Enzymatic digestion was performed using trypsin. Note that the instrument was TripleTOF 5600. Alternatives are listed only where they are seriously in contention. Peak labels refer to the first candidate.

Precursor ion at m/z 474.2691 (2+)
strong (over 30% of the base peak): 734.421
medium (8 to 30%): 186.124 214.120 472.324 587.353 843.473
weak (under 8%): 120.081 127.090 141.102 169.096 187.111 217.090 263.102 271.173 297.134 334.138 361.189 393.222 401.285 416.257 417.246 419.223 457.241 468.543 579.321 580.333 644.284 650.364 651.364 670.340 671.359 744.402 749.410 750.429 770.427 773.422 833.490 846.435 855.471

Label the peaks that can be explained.
401.285 [y3 +LIR], 472.324 [y4 +A], 587.353 [y5 +D], 734.421 [y6 +F], 833.490 [y7 +V], 417.246 [y7++], 214.120 [b2 +NV], 361.189 [b3 +F], 773.422 [b7], 271.173 [y2-NH3], 186.124 [a2], 263.102 [internal FD], 334.138 [internal FDA], 120.081 [imm(F)]

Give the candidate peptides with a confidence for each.
NVFDALIR, 0.99

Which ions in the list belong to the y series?
y3, y4, y5, y6 and y7.

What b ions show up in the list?
b2, b3 and b7.